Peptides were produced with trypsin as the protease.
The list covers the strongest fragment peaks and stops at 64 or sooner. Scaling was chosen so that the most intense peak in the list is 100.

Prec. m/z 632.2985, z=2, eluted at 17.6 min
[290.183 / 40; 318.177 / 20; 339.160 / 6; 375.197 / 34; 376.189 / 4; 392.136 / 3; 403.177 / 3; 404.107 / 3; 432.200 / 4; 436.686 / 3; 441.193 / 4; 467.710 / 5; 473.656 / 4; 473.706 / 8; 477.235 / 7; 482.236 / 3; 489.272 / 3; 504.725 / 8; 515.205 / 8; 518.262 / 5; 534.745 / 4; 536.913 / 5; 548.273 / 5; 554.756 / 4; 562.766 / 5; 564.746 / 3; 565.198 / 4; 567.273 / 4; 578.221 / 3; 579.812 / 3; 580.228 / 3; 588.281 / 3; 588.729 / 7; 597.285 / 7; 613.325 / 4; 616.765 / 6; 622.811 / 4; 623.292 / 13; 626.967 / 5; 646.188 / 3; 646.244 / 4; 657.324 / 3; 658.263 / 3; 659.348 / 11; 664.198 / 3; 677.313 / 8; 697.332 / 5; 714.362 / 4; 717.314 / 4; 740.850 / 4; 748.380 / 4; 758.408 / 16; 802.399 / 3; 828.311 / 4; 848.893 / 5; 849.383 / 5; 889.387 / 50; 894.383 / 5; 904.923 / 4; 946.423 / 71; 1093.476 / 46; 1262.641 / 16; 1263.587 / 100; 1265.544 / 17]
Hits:
1) (+57.02)-IFGPDETASNR | moderate, 80%
Measured neutral mass: 1262.582 Da
Marked peaks: a2 = 290.183, b2 = 318.177, y6(2+) = 339.160, b3 = 375.197, y3 = 376.189, y8-17(2+) = 436.686, y9(2+) = 473.706, y5 = 548.273, precursor-18(2+) = 623.292, y6 = 677.313, y8 = 889.387, y10 = 1093.476, precursor = 1263.587